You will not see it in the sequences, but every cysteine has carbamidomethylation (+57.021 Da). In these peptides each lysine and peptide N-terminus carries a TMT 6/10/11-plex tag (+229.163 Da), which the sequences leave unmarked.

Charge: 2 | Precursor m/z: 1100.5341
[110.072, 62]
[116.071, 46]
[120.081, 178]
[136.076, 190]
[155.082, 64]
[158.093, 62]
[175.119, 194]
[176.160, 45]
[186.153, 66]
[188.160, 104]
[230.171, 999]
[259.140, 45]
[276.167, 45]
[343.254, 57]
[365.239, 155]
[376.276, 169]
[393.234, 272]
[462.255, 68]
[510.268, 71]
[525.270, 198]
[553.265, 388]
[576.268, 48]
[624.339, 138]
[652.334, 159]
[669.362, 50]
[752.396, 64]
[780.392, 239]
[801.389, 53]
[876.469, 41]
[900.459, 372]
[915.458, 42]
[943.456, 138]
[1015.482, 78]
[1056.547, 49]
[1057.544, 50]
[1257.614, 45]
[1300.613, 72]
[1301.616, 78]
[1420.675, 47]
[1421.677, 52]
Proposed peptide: YCVQYLEDVGSFAYTR
Match confidence: 0.99
Elemental formula: C97[13C]4H147N22[15N]O30S
Monoisotopic mass: 2199.0509 Da
Mass error: +1.2 ppm
Bond coverage: 12 of 15
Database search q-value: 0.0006
Protein: Geranylgeranyl pyrophosphate synthase (Ggps1, Q9WTN0)
Residues: 246-261
Precursor neutral mass: 2199.054 Da
Ions assigned:
Imm-F 120.08
Imm-Y 136.08
y1-NH3+ 158.09
y1+ 175.12
whole tag 230.17
y2-NH3+ 259.14
y2+ 276.17
a1+ 365.24
b1+ 393.23
y4+ 510.27
a2+ 525.27
b2+ 553.27
a3+ 624.34
b3+ 652.33
a4+ 752.40
b4+ 780.39
y7+ 801.39
y8+ 900.46
a5+ 915.46
b5+ 943.46
y9+ 1015.48
b6+ 1056.55
b6+ M+1 1057.54
y11+ 1257.61
b8+ 1300.61
b8+ M+1 1301.62
y12+ 1420.68
y12+ M+1 1421.68

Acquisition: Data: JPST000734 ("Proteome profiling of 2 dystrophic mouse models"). This sample is of Mus musculus origin. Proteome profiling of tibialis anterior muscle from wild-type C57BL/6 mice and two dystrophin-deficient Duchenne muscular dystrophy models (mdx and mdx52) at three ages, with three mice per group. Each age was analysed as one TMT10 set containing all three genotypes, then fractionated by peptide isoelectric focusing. Sample details: strain: C57BL/6 background; material: tibialis anterior muscle; health: mixed: healthy and Duchenne muscular dystrophy models; time: 16 weeks of age; multiplexed genotypes: wild type, mdx, mdx52 (3 mice each); fraction: IEF fraction 39. Digestion: trypsin. MS2 spectra: HCD, acquired on Q Exactive.